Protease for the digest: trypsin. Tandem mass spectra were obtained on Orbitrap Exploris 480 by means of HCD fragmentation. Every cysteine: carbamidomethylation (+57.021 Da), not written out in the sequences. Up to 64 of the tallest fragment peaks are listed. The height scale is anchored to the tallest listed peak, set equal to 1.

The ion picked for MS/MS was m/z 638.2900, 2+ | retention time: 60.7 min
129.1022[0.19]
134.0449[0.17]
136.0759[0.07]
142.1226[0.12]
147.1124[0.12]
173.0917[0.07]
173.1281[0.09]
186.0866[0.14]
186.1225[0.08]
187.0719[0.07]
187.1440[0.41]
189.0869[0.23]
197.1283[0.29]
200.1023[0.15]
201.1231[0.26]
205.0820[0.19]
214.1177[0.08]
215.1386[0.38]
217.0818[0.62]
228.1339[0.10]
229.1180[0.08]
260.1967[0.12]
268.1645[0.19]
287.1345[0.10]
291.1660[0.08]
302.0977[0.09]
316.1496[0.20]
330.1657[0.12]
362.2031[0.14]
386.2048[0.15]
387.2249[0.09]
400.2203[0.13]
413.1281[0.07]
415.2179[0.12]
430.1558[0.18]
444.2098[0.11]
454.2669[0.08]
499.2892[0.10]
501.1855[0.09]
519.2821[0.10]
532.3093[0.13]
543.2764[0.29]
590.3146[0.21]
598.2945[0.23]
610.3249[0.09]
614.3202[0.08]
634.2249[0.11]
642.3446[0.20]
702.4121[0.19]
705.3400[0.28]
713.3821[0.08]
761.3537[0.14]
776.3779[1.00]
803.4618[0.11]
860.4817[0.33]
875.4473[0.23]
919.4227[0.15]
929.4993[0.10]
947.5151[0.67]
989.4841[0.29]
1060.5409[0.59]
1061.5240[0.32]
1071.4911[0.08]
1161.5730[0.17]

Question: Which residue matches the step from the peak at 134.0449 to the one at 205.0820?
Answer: Taking the difference yields 71.0371, in agreement with alanine (A), residue mass 71.0371.

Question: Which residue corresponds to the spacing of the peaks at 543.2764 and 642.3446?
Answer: Observed difference: 99.0682. Matching residue: valine (V). Residue mass: 99.0684.

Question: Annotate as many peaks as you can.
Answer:
134.0449	y1 +D
205.0820	y2 +A
634.2249	y6
201.1231	b2 +VT
316.1496	b3 +D
415.2179	b4 +V
543.2764	b5 +Q
642.3446	b6 +V
713.3821	b7 +A
1071.4911	b10 +QDD
187.0719	y2-H2O
302.0977	y3-H2O
173.1281	a2
387.2249	a4

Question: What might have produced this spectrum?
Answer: VTDVQVAQDDAD
Probability: 99%
Apparently also in the isolation window: ITANVADASGDLK (2+), giving y1 147.1124, b2 215.1386, y2 260.1967, b4 400.2203, b5 499.2892, y6 590.3146, y7 705.3400, y8 776.3779, y9 875.4473, y10 989.4841, y12 1161.5730